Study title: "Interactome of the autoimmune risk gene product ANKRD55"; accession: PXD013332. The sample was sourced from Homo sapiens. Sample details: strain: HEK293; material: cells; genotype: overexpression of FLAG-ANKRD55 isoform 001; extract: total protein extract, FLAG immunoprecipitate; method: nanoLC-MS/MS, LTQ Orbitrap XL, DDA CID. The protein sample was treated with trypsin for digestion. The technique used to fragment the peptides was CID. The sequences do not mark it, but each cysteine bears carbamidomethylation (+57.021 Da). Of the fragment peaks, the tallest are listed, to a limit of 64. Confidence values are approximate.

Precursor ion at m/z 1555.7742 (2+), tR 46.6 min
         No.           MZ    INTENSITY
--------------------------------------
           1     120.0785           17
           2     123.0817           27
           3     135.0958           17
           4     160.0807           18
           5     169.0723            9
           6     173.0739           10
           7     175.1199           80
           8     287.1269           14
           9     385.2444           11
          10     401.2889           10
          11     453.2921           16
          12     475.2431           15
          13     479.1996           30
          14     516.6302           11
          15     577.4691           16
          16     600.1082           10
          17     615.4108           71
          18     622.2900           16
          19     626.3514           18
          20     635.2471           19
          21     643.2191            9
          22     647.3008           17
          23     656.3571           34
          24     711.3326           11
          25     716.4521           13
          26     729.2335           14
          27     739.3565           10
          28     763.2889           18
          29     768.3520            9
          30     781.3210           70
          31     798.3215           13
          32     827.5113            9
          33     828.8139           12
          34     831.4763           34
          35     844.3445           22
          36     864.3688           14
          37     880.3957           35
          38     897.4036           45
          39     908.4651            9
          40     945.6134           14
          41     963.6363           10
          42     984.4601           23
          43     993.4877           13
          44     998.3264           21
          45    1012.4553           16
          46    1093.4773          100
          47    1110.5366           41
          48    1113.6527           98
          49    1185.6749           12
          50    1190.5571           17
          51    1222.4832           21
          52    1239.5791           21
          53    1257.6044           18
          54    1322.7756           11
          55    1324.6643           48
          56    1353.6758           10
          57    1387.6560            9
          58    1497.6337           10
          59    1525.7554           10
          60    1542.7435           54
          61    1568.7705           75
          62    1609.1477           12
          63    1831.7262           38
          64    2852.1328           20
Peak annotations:
immonium F	120.0785
y1	175.1199
y3	401.2889
b7-NH3	781.3210
y7	831.4763
b8-NH3	880.3957
b8	897.4036
b10-NH3	1093.4773
b10	1110.5366
b11	1239.5791
y12	1324.6643
b14	1542.7435
Putative peptide: QSAFSNYVNVEFGVPFPNPANDLSDLLR
Confidence: strong, 90%
Monoisotopic mass: 3109.5145 Da; Matched intensity: 36%; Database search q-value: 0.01; Protein: Insulin receptor substrate 4 (IRS4, O14654); Organism: Homo sapiens; Neutral mass: 3109.534 Da